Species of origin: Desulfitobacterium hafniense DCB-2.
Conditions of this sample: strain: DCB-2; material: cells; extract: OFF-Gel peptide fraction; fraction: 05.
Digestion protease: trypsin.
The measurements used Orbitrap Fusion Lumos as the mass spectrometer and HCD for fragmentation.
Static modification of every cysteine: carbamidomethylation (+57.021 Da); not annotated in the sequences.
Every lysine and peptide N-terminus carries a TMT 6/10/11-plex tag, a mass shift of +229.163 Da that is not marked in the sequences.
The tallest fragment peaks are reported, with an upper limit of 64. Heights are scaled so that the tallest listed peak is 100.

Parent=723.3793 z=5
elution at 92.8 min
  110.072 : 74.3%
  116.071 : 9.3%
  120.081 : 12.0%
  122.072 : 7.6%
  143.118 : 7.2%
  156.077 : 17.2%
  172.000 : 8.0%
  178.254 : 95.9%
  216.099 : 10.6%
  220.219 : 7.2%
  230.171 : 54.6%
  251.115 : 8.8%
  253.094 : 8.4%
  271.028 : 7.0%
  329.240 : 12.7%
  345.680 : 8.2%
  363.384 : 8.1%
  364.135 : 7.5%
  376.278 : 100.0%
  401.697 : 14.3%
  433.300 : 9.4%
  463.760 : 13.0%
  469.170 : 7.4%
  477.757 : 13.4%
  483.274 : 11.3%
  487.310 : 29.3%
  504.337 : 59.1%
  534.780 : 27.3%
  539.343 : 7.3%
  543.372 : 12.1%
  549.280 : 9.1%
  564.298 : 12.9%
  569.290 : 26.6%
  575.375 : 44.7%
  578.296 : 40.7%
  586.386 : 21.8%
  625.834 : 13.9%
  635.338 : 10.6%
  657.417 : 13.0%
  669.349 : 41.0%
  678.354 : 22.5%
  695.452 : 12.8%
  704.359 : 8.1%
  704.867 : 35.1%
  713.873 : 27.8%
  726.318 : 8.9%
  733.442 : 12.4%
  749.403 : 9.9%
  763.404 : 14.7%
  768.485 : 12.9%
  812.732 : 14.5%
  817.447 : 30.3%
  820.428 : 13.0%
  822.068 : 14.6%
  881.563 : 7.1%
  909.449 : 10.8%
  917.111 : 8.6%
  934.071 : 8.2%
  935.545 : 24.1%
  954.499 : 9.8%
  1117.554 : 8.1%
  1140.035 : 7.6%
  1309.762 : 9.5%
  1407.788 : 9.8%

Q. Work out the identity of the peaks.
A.
376.278 → y1+ +K
504.337 → y2+ +Q
575.375 → y3+ +A
733.442 → y5+ +SA
329.240 → b1+ +V
543.372 → b3+ +LT
657.417 → b4+ +N
817.447 → b5+ +C
954.499 → b6+ +H
477.757 → b6++
534.780 → b7++ +N
578.296 → b8++ +S
678.354 → b10++ +LS
713.873 → b11++ +A
763.404 → b12++ +V
820.428 → b14++ +GG
822.068 → b21+++
487.310 → y2-NH3+
569.290 → b8-H2O++
625.834 → b9-H2O++
669.349 → b10-H2O++
704.867 → b11-H2O++
216.099 → TN internal
253.094 → DH internal
110.072 → imm(H)
120.081 → imm(F)
230.171 → intact tag

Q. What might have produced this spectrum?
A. VLTNCHNSLSAVGGTINEDDHVFGLSAAQK [near certain]

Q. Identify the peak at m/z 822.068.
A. m/z 822.068 is due to b21+++, that is, the first 21 residues (VLTNCHNSLSAVGGTINEDDH), charge 3+.